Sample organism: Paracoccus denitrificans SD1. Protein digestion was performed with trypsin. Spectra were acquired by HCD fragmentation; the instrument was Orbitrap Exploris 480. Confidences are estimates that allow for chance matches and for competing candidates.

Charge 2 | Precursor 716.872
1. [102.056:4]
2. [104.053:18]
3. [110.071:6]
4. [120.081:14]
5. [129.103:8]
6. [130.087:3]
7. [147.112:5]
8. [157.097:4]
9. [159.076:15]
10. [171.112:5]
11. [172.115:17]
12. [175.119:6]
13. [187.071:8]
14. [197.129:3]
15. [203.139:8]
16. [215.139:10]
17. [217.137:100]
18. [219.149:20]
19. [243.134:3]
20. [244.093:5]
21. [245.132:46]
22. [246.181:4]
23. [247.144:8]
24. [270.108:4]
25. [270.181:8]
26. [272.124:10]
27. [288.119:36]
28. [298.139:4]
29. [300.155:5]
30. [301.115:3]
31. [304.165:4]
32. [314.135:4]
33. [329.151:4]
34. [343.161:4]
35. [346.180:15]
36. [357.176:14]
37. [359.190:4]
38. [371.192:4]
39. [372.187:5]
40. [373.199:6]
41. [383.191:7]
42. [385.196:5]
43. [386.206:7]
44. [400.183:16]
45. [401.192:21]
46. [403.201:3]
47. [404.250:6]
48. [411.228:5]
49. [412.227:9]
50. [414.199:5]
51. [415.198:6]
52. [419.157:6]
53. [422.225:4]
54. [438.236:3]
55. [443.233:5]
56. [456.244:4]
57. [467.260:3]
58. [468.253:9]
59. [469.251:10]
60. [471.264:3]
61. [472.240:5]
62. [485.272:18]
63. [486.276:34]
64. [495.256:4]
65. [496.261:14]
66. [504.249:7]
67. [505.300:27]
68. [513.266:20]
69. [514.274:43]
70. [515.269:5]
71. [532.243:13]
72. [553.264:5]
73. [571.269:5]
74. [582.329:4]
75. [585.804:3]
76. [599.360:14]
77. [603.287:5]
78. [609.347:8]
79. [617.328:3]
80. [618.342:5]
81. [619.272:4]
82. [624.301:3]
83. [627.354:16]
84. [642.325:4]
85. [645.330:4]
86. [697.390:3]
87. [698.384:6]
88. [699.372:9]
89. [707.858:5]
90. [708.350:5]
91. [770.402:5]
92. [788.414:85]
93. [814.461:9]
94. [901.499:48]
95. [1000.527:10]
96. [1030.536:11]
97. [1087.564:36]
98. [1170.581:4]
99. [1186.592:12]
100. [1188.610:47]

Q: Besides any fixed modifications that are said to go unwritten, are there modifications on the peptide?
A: No modifications to list.

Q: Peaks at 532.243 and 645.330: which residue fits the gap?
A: The gap amounts to 113.087; the matching residue is leucine or isoleucine (L/I) at residue mass 113.084.

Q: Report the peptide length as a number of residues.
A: The peptide is 14 residues long.

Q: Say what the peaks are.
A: 102.056 E immonium, 104.053 M immonium, 129.103 y1-H2O, 130.087 y1-NH3, 147.112 y1, 159.076 internal TG, 187.071 internal GE, 197.129 internal LT-H2O, 215.139 internal LT, 217.137 a2, 243.134 internal EI, 245.132 b2, 246.181 y2, 270.108 internal TGE-H2O, 288.119 internal TGE, 300.155 internal GEI, 314.135 internal PDT, 346.180 b3, 359.190 y7++, 371.192 internal GEIA, 403.201 b4, 404.250 y4, 504.249 a5, 505.300 y5, 532.243 b5, 571.269 internal PDTGTV, 585.804 y12-H2O++, 617.328 a6, 645.330 b6, 699.372 y7-H2O, 708.350 p-NH3++, 770.402 y8-H2O, 788.414 y8, 901.499 y9, 1030.536 y10, 1087.564 y11, 1188.610 y12

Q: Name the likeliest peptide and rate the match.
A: MLTGEIAPDTGTVK (99%)

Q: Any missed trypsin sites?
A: Count: 0.

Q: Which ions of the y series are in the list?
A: y1, y2, y4, y5, y7, y8, y9, y10, y11 and y12.

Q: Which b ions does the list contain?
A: b2, b3, b4, b5 and b6.